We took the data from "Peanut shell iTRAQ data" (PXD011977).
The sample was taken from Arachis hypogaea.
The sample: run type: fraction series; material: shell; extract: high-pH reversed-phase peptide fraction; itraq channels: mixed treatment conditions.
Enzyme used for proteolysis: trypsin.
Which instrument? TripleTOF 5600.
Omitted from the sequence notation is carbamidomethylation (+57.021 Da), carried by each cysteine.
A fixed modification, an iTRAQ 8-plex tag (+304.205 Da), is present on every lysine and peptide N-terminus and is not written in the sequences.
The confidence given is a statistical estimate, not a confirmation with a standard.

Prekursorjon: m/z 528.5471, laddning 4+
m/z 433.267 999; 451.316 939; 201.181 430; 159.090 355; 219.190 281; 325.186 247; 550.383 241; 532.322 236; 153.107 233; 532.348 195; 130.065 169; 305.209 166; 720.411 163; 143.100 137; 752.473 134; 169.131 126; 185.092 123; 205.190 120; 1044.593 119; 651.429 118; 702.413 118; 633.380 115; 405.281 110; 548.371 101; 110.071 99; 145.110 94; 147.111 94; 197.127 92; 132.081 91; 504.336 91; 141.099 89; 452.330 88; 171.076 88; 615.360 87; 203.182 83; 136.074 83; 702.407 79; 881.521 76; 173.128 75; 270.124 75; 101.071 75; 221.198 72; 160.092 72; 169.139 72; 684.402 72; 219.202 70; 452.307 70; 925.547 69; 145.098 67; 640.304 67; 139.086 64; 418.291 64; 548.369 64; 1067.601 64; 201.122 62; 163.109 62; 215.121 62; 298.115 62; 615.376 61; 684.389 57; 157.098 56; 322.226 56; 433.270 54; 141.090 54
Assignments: y1+ +K 451.316, y2+ +V 550.383, y3+ +T 651.429, y4+ +T 752.473, y5+ +E 881.521, y6+ +W 1067.601, b1+ +Q 433.270, b3+ +VT 633.380, b4+ +S 720.411, b7+ +PVQ 1044.593, b3-H2O+ 615.376, b4-H2O+ 702.407, a1+ 405.281, a2+ 504.336, int. PVQ 325.186, int. PVQWE 640.304, Q immonium 101.071, W immonium 159.090, cleaved tag 305.209, W immonium isotope 160.092
Best hit: QVTSPVQWETTVK
Estimated confidence: confident, 99%
Matched intensity: 38%
Backbone bonds with an ion: 9 of 12
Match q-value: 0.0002
Measured neutral mass: 2110.159 Da
Residues the ladder does not order: V2-T3, P5-Q7